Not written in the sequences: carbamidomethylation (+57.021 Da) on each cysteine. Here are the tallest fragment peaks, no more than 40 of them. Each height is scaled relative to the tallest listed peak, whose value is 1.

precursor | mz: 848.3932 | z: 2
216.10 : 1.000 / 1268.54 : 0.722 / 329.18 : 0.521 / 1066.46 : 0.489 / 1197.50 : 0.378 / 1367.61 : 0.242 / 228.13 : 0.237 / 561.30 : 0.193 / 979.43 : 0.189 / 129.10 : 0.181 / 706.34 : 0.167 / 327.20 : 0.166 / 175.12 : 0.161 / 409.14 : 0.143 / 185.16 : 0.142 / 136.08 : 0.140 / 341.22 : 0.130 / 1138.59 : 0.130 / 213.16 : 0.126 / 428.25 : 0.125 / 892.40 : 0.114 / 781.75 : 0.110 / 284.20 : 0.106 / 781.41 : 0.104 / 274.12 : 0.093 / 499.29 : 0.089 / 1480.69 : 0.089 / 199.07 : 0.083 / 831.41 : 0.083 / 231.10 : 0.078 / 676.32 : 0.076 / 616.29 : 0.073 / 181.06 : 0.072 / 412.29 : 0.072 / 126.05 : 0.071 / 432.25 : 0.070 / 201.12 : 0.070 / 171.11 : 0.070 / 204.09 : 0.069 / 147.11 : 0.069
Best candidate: SQLVAMSSSEDEGSLR
Probability correct: 0.99
PTMs: none | Molecular formula: C67H114N20O29S | Intensity explained: 72% | Bond coverage: 11 of 15 | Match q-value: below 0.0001 | Species: Sparus aurata | Observed mass: 1694.772 Da
Fragment annotation: internal VA at 171.11; y1 at 175.12; internal LV-CO at 185.16; b2-NH3 at 199.07; internal SL at 201.12; internal LV at 213.16; b2 at 216.10; internal LVA at 284.20; b3 at 329.18; internal QLV at 341.22; b4 at 428.25; y4 at 432.25; b5 at 499.29; y5 at 561.30; y6 at 676.32; y8 at 892.40; y9 at 979.43; y10 at 1066.46; y11 at 1197.50; y12 at 1268.54; y13 at 1367.61; y14 at 1480.69

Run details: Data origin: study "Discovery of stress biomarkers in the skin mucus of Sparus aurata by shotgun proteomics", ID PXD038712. The biological source of the sample is Sparus aurata. Conditions of this sample: material: skin mucus; treatment: hypoxia. Proteins were subjected to digestion with trypsin. The measurements were made on Q Exactive.